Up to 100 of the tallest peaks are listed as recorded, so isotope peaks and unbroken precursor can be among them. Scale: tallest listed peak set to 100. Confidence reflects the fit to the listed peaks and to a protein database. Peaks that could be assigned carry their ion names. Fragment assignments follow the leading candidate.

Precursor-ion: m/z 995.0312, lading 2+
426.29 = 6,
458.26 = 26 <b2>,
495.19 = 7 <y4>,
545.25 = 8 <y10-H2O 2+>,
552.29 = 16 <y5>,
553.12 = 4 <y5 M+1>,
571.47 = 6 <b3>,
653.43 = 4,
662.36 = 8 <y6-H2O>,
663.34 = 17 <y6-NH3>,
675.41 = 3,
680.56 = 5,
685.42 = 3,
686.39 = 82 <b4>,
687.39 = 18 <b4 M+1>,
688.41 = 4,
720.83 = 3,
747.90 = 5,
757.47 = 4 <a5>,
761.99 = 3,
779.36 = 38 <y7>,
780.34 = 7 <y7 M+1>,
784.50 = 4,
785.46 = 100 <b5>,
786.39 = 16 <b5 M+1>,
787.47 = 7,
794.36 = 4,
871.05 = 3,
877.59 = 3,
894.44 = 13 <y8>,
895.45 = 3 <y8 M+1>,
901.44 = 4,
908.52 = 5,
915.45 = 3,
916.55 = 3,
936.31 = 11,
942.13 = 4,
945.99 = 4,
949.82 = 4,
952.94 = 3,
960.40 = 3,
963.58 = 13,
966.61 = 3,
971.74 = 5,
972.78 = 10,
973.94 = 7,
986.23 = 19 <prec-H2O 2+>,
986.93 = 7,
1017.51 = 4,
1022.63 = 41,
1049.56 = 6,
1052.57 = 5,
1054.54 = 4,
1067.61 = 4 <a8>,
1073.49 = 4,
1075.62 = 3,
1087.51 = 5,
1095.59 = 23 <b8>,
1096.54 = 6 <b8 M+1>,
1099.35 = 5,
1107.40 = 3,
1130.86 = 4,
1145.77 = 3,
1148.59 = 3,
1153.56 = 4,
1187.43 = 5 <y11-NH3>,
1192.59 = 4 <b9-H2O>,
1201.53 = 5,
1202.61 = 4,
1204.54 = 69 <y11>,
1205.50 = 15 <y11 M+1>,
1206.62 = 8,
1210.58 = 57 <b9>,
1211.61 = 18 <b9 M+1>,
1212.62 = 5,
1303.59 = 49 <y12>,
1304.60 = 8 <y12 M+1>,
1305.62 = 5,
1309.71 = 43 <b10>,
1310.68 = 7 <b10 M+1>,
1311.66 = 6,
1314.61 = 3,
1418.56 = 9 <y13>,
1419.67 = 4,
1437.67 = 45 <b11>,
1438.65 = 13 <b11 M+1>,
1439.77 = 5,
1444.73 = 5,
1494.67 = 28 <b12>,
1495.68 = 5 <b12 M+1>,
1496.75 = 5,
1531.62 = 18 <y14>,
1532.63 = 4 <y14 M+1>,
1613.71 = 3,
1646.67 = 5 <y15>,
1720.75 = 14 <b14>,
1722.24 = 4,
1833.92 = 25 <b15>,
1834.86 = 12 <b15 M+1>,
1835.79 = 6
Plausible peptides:
1. (tmt)-LDIDVPNVDVQGPELH (99%)
Modified residues: a TMT 6/10/11-plex tag on the N-terminus | Monoisotopic mass: 1988.0418 Da | Error: +3.1 ppm | Protein match: AHNAK nucleoprotein (Ahnak, E9Q616) | Organism: Mus musculus | Measured neutral mass: 1988.048 Da | Order not shown by the fragments: P6-V8, P13-E14

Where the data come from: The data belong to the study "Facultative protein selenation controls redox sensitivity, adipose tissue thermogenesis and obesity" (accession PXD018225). The biological source of the sample is Mus musculus. Protein digestion was performed with trypsin. Fragmentation was carried out by CID, with LTQ Orbitrap Velos as the instrument. Expect fragment mass errors of up to 0.5 m/z.